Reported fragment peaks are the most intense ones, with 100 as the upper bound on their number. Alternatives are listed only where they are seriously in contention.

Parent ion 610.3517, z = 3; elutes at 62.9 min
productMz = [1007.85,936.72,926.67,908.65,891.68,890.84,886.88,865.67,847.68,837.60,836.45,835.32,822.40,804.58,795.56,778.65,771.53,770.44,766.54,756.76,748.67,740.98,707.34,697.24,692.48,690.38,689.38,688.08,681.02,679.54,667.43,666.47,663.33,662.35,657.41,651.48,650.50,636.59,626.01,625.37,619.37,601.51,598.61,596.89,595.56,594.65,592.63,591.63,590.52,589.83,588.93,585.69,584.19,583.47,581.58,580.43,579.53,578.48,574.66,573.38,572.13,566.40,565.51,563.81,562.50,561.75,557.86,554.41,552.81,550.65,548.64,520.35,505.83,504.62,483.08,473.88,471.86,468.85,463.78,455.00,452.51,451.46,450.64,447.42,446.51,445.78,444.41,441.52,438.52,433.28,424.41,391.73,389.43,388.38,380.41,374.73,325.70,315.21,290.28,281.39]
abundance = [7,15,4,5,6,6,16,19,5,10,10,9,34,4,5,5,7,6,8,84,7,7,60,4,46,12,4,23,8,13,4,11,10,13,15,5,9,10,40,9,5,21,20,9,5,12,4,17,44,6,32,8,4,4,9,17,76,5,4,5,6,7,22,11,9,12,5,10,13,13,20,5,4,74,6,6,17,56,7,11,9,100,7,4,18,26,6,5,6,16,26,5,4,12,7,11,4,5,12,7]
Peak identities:
451.46	y1
579.53	y2
650.50	y3
707.34	y4
822.40	y5
625.37	y10^2
679.54	b3
766.54	b4
865.67	b5
936.72	b6
468.85	b6^2
504.62	b7^2
590.52	b9^2
804.58	y5-H2O
424.41	a1
Possible identities:
1. [TMTpro]-FQVSVAADGAQK[TMTpro], firm, 99%
PTMs: a TMTpro tag on the N-terminus and a TMTpro tag on K12
Theoretical neutral mass: 1828.0340 Da
From protein: Serine/threonine-protein kinase WNK1 (WNK1, Q9H4A3)
Protein's organism: Homo sapiens

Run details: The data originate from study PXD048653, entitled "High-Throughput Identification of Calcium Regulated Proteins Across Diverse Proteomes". Derived from Homo sapiens. Experimental condition: strain: HEK293T; material: cell lysate, soluble fraction after heating; treatment: thermal gradient 42-62 °C (PISA). Enzyme: trypsin. The instrument was Orbitrap Eclipse, and the fragmentation method was CID. Fragments were measured at unit resolution, so match them within 0.5 m/z.